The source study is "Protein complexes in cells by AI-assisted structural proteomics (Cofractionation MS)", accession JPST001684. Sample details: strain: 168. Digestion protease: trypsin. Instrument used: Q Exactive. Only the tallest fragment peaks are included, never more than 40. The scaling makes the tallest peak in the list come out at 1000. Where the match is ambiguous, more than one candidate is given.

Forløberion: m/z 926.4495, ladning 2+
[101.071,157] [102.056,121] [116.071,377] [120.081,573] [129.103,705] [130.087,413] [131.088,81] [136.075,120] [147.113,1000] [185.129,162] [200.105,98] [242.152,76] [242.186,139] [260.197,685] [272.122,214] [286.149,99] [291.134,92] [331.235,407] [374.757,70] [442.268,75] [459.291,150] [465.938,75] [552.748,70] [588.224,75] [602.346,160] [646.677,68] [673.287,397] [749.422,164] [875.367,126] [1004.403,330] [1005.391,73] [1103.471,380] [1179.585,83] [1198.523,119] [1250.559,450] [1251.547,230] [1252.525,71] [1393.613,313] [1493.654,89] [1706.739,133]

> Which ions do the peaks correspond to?
101.071 = Imm-Q | 102.056 = a1 | 120.081 = Imm-F | 129.103 = y1-H2O | 130.087 = y1-NH3 | 131.088 = y1-NH3 13C | 147.113 = y1 | 185.129 = int. AL | 200.105 = int. QA | 242.186 = y2-H2O | 260.197 = y2 | 272.122 = int. E(+14.02)Q | 286.149 = b2 | 291.134 = int. FE(+14.02) | 331.235 = y3 | 442.268 = y4-NH3 | 459.291 = y4 | 602.346 = y5 | 673.287 = b6 | 749.422 = y6 | 875.367 = b8 | 1004.403 = b9 | 1103.471 = b10 | 1179.585 = y10 | 1250.559 = b11 | 1393.613 = b12

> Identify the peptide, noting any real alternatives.
ERTGNDAMEVFE(+14.02)QALK (confidence 90%)